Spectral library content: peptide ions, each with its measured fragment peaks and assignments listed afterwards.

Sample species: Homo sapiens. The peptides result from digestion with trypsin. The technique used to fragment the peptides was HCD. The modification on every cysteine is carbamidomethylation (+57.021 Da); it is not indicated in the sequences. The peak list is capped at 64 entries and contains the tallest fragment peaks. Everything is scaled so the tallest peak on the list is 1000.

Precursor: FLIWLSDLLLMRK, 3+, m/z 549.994
{120.0810, 749} immonium F
{120.0878, 37}
{129.1028, 54} y1-H2O
{132.0814, 44}
{141.1029, 286}
{151.5121, 42}
{159.0921, 98} immonium W
{186.4482, 43}
{190.1463, 47}
{199.1810, 61}
{199.7361, 47}
{214.1809, 47}
{233.1652, 1000} a2
{239.0959, 81}
{253.1747, 51}
{255.1494, 67}
{261.1597, 463} b2
{272.1761, 457} IW-CO internal
{300.1706, 394} IW internal
{311.2579, 55}
{316.1518, 70} LSD internal
{398.1773, 79}
{427.1979, 86}
{439.9409, 58}
{544.8306, 112} y9++
{547.3387, 332} y4
{637.8667, 208} y10++
{638.3720, 255} y10++ isotope
{650.0929, 69}
{660.4271, 132} y5
{694.4130, 302} y11++
{773.5102, 262} y6
{774.5262, 76}
{848.4985, 83}
{975.5663, 787} y8
{1088.6500, 615} y9
{1184.5231, 76}
Assignment confidence: confident, 99%

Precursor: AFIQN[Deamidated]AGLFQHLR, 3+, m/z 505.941
{120.0811, 1000} immonium F
{129.1023, 83}
{131.1180, 113}
{157.0974, 34}
{159.0764, 51} N[Deamidated]A-CO internal
{175.1190, 234} y1
{183.1491, 45}
{185.1286, 47}
{187.0719, 43} N[Deamidated]A internal
{191.1179, 950} a2
{219.1128, 497} b2
{225.1238, 70}
{226.0823, 95}
{227.0663, 54}
{233.1648, 136}
{242.1503, 193} IQ internal
{244.0929, 242} QN[Deamidated] internal
{270.1814, 92}
{273.0295, 43}
{284.0094, 40}
{288.2027, 151} y2
{297.1194, 44}
{298.1029, 68}
{299.0613, 84}
{301.0598, 105}
{315.1304, 49} QN[Deamidated]A internal
{329.1820, 47}
{332.1973, 56} b3
{350.6971, 115} y5++
{355.1249, 157}
{357.1765, 162} IQN[Deamidated] internal
{407.2397, 53} y6++
{417.0343, 59}
{425.2619, 317} y3
{435.7508, 151} y7++
{440.2147, 85}
{464.9577, 176}
{465.9535, 44}
{468.2084, 91}
{471.2701, 180} y8++
{490.9575, 45}
{501.3150, 57}
{528.7822, 209} y9++
{536.2957, 64} y4-NH3
{553.3210, 348} y4
{575.2955, 60}
{583.8071, 365}
{584.3026, 670} y10-NH3++
{592.8110, 125} y10++
{614.3944, 38}
{631.8335, 39}
{649.3527, 120} y11++
{671.4197, 386}
{683.3644, 48} y5-NH3
{700.3890, 675} y5
{742.4582, 369}
{813.4770, 120} y6
{855.5496, 117}
{870.4939, 408} y7
{941.5313, 287} y8
{1039.5190, 39}
{1056.5599, 436} y9
{1167.5935, 43} y10-NH3
{1184.6121, 44} y10
Assignment confidence: confident, 99%

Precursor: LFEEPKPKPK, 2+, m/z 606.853
{110.0710, 27}
{120.0808, 383} immonium F
{129.1024, 490} y1-H2O
{130.0864, 133} y1-NH3
{131.1180, 192}
{147.1130, 460} y1
{173.0921, 50}
{175.1191, 70}
{191.0847, 24}
{201.0874, 95}
{214.1550, 31}
{216.1344, 82}
{219.0799, 37}
{219.1131, 52}
{225.1238, 142}
{226.1553, 488} y2-H2O
{230.1144, 58}
{231.0978, 38}
{233.1651, 797} a2
{234.1451, 387}
{240.1348, 77}
{242.1503, 1000}
{244.1660, 234} y2
{249.1237, 46}
{258.1451, 319}
{259.0928, 42}
{260.1068, 42}
{261.1601, 757} b2
{276.1557, 391}
{277.1186, 84}
{278.1535, 27}
{311.1718, 39}
{321.1564, 29}
{329.1814, 75}
{332.1971, 394}
{347.1385, 29}
{347.1754, 54}
{347.1926, 790}
{348.1557, 100}
{354.2504, 34} y3-H2O
{365.1855, 849}
{373.1906, 188}
{390.2028, 69} b3
{406.1619, 36} FEE internal
{433.2447, 87}
{451.3022, 71} y4-H2O
{460.2227, 58}
{461.2396, 125}
{469.3137, 205} y4
{475.2344, 72}
{476.2180, 126}
{493.2447, 106}
{494.2616, 400}
{571.2943, 42}
{588.3157, 56}
{589.3330, 38}
{597.4109, 25} y5
{694.4619, 224} y6
{805.4952, 48} y7-H2O
{823.5102, 30} y7
{934.5382, 28} y8-H2O
{935.5417, 31} y8-H2O isotope
{952.5453, 152} y8
{1099.6230, 48} y9
Assignment confidence: confident, 99%